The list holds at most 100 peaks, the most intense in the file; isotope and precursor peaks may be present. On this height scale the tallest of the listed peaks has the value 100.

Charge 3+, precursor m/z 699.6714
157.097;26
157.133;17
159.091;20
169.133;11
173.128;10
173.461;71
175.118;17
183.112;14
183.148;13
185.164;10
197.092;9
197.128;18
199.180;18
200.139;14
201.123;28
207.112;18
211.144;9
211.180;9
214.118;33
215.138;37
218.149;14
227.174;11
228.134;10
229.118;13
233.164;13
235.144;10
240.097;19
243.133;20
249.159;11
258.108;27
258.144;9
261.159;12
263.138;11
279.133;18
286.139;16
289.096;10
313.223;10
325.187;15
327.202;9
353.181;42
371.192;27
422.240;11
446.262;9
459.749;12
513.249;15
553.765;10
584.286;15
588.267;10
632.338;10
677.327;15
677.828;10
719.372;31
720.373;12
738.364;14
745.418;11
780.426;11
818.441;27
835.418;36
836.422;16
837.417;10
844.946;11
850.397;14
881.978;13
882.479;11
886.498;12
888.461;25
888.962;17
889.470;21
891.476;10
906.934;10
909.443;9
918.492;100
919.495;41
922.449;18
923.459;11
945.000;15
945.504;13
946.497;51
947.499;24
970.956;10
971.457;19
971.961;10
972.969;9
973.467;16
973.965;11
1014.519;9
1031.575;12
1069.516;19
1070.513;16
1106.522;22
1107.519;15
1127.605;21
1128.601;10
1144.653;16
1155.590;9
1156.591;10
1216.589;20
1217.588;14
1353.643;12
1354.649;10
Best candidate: GVEIDMVHFFSPPYTTEK (confidence 0.90)
PTMs: none; Chemical formula: C97H141N21O29S; Explained intensity: 18%; Bond coverage: 8 of 17
Fragment matches: [(835.418, "y7"), (157.097, "b2"), (1216.589, "y10"), (971.457, "y16(2+)+i"), (1069.516, "y9"), (922.449, "y8"), (836.422, "y7+i"), (1070.513, "y9+i"), (286.139, "b3"), (677.327, "y11(2+)"), (738.364, "y6"), (1217.588, "y10+i"), (1353.643, "y11"), (923.459, "y8+i"), (971.961, "y16(2+)+2i"), (970.956, "y16(2+)"), (1354.649, "y11+i"), (677.828, "y11(2+)+i"), (258.144, "a3")]

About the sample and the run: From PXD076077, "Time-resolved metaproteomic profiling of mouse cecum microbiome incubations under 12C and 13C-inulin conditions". Proteolysis was carried out with trypsin. Recorded with HCD fragmentation (instrument: Orbitrap Fusion).